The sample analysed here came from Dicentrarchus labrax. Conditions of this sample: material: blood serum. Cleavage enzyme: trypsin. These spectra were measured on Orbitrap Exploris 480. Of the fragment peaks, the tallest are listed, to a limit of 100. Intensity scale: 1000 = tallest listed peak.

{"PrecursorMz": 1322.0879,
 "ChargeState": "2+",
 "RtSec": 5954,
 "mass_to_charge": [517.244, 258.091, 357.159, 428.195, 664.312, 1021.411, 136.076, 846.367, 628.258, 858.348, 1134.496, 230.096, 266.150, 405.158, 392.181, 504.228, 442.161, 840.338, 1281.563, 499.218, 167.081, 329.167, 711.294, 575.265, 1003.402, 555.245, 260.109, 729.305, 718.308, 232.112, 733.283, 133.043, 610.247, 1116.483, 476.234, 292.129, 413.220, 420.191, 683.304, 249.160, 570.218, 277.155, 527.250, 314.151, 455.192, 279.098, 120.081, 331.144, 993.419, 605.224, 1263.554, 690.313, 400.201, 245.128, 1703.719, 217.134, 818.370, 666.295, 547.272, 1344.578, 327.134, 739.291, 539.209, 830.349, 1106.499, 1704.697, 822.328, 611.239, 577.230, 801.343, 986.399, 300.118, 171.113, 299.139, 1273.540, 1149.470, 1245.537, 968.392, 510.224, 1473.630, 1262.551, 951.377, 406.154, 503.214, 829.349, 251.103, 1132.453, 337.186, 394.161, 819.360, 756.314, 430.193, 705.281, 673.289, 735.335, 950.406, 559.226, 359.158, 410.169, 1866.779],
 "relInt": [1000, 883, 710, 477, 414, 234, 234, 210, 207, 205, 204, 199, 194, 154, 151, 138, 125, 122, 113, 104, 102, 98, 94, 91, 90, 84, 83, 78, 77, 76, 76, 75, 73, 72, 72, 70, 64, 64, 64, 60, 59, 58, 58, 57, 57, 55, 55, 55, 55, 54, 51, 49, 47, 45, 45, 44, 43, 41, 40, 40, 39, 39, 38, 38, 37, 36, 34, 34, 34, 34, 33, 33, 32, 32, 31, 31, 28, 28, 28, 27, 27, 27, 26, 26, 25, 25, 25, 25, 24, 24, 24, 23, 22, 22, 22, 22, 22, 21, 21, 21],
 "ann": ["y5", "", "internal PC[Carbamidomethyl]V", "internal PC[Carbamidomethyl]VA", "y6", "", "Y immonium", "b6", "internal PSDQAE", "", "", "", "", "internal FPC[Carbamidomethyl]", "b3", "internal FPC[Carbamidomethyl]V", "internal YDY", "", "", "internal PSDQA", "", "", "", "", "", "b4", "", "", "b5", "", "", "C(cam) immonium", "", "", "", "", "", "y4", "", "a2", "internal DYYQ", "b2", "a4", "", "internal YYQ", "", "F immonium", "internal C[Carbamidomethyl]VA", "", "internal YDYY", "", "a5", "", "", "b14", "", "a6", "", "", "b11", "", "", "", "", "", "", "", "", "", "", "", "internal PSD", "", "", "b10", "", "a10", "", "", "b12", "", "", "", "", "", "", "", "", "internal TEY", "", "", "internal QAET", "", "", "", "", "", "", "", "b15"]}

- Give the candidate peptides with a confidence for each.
  IYDYYQPSDQAETEYIFPC[Carbamidomethyl]VAA
Est. probability: 99%
Also possible: none in contention

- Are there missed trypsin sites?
  No.

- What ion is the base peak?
  m/z 517.244 is due to y5, that is, the last 5 residues (PCVAA), charge 1+.